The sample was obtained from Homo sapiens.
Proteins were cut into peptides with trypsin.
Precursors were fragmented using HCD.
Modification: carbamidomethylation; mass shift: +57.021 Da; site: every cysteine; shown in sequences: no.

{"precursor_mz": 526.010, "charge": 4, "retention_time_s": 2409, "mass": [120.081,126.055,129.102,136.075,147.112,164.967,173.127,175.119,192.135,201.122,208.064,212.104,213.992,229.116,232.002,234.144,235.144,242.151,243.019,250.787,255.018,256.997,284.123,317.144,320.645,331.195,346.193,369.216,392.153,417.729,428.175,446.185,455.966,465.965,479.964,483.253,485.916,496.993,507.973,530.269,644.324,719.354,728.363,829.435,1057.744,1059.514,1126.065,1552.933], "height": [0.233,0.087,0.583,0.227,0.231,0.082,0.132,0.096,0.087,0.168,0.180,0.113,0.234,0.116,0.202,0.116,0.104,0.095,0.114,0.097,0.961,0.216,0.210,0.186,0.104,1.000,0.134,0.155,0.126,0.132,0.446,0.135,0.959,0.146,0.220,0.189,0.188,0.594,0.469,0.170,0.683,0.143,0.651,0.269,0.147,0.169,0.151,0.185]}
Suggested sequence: ESTQLSPADLTEGKPTDPSK - 90%
Theoretical neutral mass: 2100.0223 Da
Explained intensity: 42%
Bond coverage: 8 of 19
Protein: RNA cytosine C(5)-methyltransferase NSUN2 (NSUN2, Q08J23)
Species: Homo sapiens
Neutral mass: 2100.011 Da
Annotated peaks: 147.112 [y1] | 234.144 [y2] | 331.195 [y3] | 644.324 [y6] | 829.435 [y8] | 1059.514 [y10] | 530.269 [y10^2] | 728.363 [y14^2] | 485.916 [y14^3] | 446.185 [b4] | 129.102 [y1-18] | 719.354 [y14-18^2] | 428.175 [b4-18] | 284.123 [internal PAD] | 317.144 [internal STQ]